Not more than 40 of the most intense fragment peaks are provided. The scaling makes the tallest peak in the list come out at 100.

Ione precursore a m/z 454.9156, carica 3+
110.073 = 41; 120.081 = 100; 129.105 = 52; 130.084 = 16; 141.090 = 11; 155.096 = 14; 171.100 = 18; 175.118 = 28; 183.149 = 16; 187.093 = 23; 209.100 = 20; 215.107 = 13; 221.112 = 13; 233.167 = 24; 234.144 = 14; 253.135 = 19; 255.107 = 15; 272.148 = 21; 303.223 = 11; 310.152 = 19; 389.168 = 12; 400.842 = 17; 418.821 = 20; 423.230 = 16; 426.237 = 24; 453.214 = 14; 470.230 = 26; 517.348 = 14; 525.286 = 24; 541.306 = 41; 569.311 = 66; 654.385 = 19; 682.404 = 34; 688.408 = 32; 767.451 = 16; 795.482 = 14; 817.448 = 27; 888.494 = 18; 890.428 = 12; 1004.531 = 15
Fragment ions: immonium F (120.081); y1 (175.118); a2 (233.167); y4 (517.348); y6 (688.408); y7 (817.448); y8 (888.494)
Match: FLVDAEGNTIKR
ID confidence: 90%
Also possible: n/a
Modifications: none
Elemental formula: C60H99N17O19
Theoretical neutral mass: 1361.7303 Da
Intensity explained: 26%
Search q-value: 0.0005
Protein's organism: Corynebacterium glutamicum
Measured neutral mass: 1361.725 Da

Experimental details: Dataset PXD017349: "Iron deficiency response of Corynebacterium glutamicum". Sample origin: Corynebacterium glutamicum ATCC 13032. Proteins were proteolysed with trypsin. Instrument: TripleTOF 6600.